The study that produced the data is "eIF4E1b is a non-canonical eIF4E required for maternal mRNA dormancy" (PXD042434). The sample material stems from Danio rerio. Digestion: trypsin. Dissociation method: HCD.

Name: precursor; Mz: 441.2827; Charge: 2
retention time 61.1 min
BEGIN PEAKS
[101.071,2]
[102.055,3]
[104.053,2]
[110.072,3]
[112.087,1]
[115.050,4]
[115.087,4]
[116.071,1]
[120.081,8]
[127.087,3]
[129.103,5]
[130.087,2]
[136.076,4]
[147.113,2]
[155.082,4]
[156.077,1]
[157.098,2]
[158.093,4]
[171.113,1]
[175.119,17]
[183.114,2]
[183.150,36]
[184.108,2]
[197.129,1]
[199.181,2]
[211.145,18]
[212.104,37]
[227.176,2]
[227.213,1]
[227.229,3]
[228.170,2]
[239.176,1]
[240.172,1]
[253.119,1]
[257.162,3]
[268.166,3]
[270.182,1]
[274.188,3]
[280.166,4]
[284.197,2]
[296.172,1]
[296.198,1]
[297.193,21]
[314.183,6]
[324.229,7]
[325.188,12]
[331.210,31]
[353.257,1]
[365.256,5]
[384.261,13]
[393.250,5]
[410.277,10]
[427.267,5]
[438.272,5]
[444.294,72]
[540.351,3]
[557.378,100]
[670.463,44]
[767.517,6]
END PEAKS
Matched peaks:
mz,ion
175.119,y1 +R
274.188,y2 +V
331.210,y3 +G
444.294,y4 +I
557.378,y5 +L
670.463,y6 +L
767.517,y7 +P
384.261,y7 2+
115.050,b2 +GG
212.104,b3 +P
325.188,b4 +L
438.272,b5 +L
158.093,y1-NH3
257.162,y2-NH3
314.183,y3-NH3
427.267,y4-NH3
540.351,y5-NH3
184.108,a3
297.193,a4
410.277,a5
127.087,internal-GP-CO
129.103,internal-GV-CO
155.082,internal-GP
157.098,internal-GV
171.113,internal-IG
183.150,internal-PL-CO
199.181,internal-LL-CO
211.145,internal-PL
227.176,internal-LL
268.166,internal-GPL
270.182,internal-IGV
284.197,internal-LIG
324.229,internal-PLL
112.087,immonium R-NH3
Sequence: GGPLLIGVR 99%
Modified residues: none
Calculated mass: 880.5494 Da
Mass error: +1.6 ppm
Backbone bonds with an ion: 7 of 8
Source protein: Glutamine--fructose-6-phosphate aminotransferase [isomerizing] 1 isoform X1 (gfpt1, A0AC58G7W6)
Organism: Danio rerio
Neutral mass: 880.551 Da
Residues the ladder does not order: none